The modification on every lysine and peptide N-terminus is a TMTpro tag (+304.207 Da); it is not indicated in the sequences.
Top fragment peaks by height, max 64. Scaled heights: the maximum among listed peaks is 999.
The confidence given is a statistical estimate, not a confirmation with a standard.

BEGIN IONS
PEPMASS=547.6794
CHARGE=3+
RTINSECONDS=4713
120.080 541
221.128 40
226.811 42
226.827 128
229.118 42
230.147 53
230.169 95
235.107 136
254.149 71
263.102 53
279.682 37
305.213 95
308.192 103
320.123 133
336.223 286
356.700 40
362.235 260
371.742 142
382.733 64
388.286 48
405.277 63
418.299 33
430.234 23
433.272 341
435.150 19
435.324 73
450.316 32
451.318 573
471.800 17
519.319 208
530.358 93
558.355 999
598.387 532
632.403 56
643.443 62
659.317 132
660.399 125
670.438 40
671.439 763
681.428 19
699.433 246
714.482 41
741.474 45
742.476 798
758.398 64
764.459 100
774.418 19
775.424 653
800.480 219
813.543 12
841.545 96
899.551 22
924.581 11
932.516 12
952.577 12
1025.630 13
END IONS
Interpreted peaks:
  451.32 y1
  598.39 y2
  699.43 y3
  800.48 y4
  899.55 y5
  362.24 b1
  558.36 b3
  671.44 b4
  742.48 b5
  841.55 b6
  681.43 y3-H2O
  952.58 y6-H2O
  924.58 b7-H2O
  1025.63 b8-H2O
  530.36 a3
  643.44 a4
  714.48 a5
  813.54 a6
  120.08 immonium F
  305.21 whole tag
Peptide call: GPVLAVTTFK, probability 99%
Modified residues: only the fixed ones | Molecular formula: C65[13C]14H131N13[15N]4O19 | Share of listed intensity explained: 60% | Bond coverage: 8 of 9 | Neutral mass: 1640.016 Da | Termini: one end was not made by the enzyme

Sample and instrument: Proteins were proteolysed with trypsin. Instrument = Orbitrap Fusion Lumos.